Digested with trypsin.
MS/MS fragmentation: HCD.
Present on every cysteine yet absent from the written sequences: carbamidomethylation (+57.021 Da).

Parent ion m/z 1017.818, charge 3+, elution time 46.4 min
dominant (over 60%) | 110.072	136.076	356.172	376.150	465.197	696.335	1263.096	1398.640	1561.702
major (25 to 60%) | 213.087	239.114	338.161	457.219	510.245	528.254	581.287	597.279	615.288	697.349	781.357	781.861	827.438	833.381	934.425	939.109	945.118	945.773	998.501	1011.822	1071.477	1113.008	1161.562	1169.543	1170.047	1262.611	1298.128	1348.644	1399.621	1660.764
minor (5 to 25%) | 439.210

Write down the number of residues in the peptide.
Number of residues: 27.

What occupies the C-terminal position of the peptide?
Lysine [K].

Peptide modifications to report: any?
No modifications to list.

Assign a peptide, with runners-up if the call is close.
- AFHTASVLGNYMVVYGGNVHTHYQEEK 0.99

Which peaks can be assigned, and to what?
y_6 833.381, y_7 934.425, y_8 1071.477, y_12 1398.640, y_13 1561.702, y_13++ 781.357, y_14 1660.764, y_19++ 1113.008, y_20++ 1169.543, y_22++ 1262.611, y_23++ 1298.128, y_24++ 1348.644, y_25+++ 945.118, b_3 356.172, b_4 457.219, b_5 528.254, b_6 615.288, b_8 827.438, b_10 998.501, b_11 1161.562, b_11++ 581.287, b_13++ 696.335, b_3-H2O 338.161, b_4-H2O 439.210, b_5-H2O 510.245, b_6-H2O 597.279, b_22-NH3++ 1170.047, precursor-H2O+++ 1011.822, int. HT 239.114, Imm-H 110.072, Imm-Y 136.076, y_13++ 13C 781.861